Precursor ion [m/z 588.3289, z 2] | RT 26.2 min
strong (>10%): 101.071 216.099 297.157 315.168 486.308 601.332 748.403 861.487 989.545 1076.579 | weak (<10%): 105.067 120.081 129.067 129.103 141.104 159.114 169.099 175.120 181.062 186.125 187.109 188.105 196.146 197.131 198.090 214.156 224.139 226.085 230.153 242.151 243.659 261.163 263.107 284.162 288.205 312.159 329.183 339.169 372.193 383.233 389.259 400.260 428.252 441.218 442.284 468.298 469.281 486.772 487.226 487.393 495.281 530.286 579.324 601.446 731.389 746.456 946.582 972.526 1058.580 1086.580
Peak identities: y1 +R (175.120), y2 +L (288.205), y4 +PT (486.308), y5 +D (601.332), y6 +F (748.403), y7 +L (861.487), y8 +Q (989.545), y8^2 (495.281), y9 +S (1076.579), b2 +VS (187.109), b3 +Q (315.168), b4 +L (428.252), y4-H2O (468.298), y4-NH3 (469.281), y8-NH3 (972.526), y9-NH3^2 (530.286), b2-H2O (169.099), b3-H2O (297.157), a2 (159.114), a4 (400.260), precursor-H2O^2 (579.324), internal-SQ-CO (188.105), internal-SQ-H2O (198.090), internal-QL-CO (214.156), internal-SQ (216.099), internal-QL (242.151), internal-LF (261.163), internal-FD (263.107), internal-SQL (329.183), immonium Q (101.071), immonium F (120.081)
Candidate peptides: {"VSQLFDPTLR": "almost certain, 99%"}
Calculated monoisotopic mass: 1174.6346 Da; Mass error: +7.3 ppm; Explained intensity: 87%; Backbone bonds with an ion: 8 of 9; From protein: Proline--tRNA ligase (proS, A0A8S0WQD2); Location: 3-12; Measured neutral mass: 1174.643 Da

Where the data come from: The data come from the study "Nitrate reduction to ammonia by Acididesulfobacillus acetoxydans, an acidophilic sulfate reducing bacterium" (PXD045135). The sample was sourced from Acididesulfobacillus acetoxydans. Peptides were generated by digestion with trypsin. Instrument: Orbitrap Exploris 480 (fragmentation by HCD).